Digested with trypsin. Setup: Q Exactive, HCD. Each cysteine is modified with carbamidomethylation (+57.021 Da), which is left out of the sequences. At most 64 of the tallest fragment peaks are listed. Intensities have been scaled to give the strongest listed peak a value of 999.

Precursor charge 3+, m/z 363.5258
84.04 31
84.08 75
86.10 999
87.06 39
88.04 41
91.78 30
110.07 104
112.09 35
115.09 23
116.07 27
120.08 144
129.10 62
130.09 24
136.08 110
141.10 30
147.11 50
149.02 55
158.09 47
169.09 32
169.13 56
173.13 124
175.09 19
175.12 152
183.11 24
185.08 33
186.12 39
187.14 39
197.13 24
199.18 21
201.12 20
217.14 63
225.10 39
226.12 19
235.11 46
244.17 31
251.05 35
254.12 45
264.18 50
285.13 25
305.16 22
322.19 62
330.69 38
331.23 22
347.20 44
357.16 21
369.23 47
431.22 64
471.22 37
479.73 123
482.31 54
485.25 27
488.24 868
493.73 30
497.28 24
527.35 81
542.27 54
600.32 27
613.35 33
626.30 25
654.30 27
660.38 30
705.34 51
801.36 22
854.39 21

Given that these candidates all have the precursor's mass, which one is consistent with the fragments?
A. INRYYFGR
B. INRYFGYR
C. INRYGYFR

Candidate C.

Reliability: 99%
Labelled peaks: y1 = 175.12; y2 = 322.19; y3 = 485.25; y4 = 542.27; y5 = 705.34; y6++ = 431.22; y7++ = 488.24; y1-NH3 = 158.09; y2-NH3 = 305.16; y7-NH3++ = 479.73; imm(L/I) = 86.10; imm(N) = 87.06; imm(R-NH3) = 112.09; imm(F) = 120.08; imm(Y) = 136.08